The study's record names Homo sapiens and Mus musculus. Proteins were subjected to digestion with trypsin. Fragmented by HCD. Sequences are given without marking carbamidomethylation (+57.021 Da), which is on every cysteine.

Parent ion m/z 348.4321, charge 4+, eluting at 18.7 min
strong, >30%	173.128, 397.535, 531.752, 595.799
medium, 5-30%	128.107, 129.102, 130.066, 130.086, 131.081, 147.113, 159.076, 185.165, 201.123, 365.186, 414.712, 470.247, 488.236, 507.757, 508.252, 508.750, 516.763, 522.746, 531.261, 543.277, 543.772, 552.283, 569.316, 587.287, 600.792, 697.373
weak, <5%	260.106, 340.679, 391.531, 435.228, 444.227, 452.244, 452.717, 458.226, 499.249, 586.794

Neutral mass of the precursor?
1389.699 Da [(m/z − 1.00728) × 4].

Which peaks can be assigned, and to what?
147.113 is y1 +K | 452.244 is y6 2+ | 516.763 is y7 2+ +E | 552.283 is y8 2+ +A | 595.799 is y9 2+ +S | 397.535 is y9 3+ | 435.228 is y10 3+ +L | 201.123 is b2 +SL | 488.236 is b5 +SAE | 129.102 is y1-H2O | 130.086 is y1-NH3 | 130.066 is y2-NH3 2+ | 444.227 is y3-H2O | 365.186 is y5-H2O 2+ | 507.757 is y7-H2O 2+ | 508.252 is y7-NH3 2+ | 543.277 is y8-H2O 2+ | 543.772 is y8-NH3 2+ | 586.794 is y9-H2O 2+ | 587.287 is y9-NH3 2+ | 173.128 is a2 | 131.081 is internal SA-CO | 159.076 is internal SA

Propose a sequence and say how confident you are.
SLSAERERWEK [0.99]

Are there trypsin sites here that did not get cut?
2, C-terminal to R6 and R8.